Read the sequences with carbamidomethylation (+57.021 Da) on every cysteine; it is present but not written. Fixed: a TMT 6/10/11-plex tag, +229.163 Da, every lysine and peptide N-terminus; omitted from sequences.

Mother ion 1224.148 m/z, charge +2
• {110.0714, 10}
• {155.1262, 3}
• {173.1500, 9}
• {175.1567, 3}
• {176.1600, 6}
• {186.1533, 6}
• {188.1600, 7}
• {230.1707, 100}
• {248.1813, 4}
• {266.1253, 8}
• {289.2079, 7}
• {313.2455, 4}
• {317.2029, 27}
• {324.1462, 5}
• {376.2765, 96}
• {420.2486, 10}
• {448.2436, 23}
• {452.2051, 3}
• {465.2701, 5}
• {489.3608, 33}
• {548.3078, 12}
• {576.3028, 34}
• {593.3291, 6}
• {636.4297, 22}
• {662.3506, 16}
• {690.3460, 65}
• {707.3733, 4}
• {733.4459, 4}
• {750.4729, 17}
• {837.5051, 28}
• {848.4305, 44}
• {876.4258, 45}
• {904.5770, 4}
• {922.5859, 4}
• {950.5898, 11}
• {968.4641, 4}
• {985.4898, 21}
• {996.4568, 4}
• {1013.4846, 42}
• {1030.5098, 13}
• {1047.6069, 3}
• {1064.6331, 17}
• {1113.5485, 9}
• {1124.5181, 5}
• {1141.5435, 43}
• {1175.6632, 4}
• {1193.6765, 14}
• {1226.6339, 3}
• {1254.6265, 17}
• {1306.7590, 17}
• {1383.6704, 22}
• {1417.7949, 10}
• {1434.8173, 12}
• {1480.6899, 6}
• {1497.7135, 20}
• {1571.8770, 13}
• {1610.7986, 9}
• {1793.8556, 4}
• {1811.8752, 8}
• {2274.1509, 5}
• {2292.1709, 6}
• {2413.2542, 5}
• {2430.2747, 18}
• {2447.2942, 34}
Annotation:
376.2765 y_1+
489.3608 y_2+
636.4297 y_3+
750.4729 y_4+
837.5051 y_5+
950.5898 y_6+
1064.6331 y_7+
1193.6765 y_8+
1306.7590 y_9+
1434.8173 y_10+
1571.8770 y_11+
317.2029 b_1+
448.2436 b_2+
576.3028 b_3+
690.3460 b_4+
876.4258 b_5+
1013.4846 b_6+
1141.5435 b_7+
1254.6265 b_8+
1383.6704 b_9+
1497.7135 b_10+
1610.7986 b_11+
1811.8752 b_13+
733.4459 y_4-NH3+
1047.6069 y_7-NH3+
1175.6632 y_8-H2O+
1417.7949 y_10-NH3+
996.4568 b_6-NH3+
1124.5181 b_7-NH3+
1480.6899 b_10-NH3+
1793.8556 b_13-H2O+
289.2079 a_1+
420.2486 a_2+
548.3078 a_3+
662.3506 a_4+
848.4305 a_5+
985.4898 a_6+
1113.5485 a_7+
1226.6339 a_8+
2447.2942 p+
266.1253 internal-HQ
324.1462 internal-WH
452.2051 internal-WHQ
110.0714 imm(H)
230.1707 tag ion
Rank 1: SMQNWHQLENLSNFIK
Certainty: 0.99
Molecular formula: C104[13C]8H173N27[15N]2O30S
Calculated monoisotopic mass: 2446.2833 Da
Bonds covered: 15 of 15
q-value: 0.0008
From protein: Calponin-2 (CNN2, Q99439)
Position in protein: 78-93
Species: Homo sapiens
Observed mass: 2446.281 Da
Order taken from the database: none

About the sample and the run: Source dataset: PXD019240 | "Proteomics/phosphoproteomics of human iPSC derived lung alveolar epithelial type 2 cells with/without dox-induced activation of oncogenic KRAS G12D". Species sampled: Homo sapiens. Conditions of this sample: strain: iPSC line with NKX2-1 GFP and SFTPC tdTomato reporters; material: iPSC-derived alveolar epithelial type 2 cells; genotype: doxycycline-inducible KRAS G12D in AAVS1; extract: whole proteome; tmt mix: doxycycline vs vehicle. The sample was digested using trypsin. Run on Q Exactive HF-X. Charge deconvolution was applied to those fragments whose charge was readable.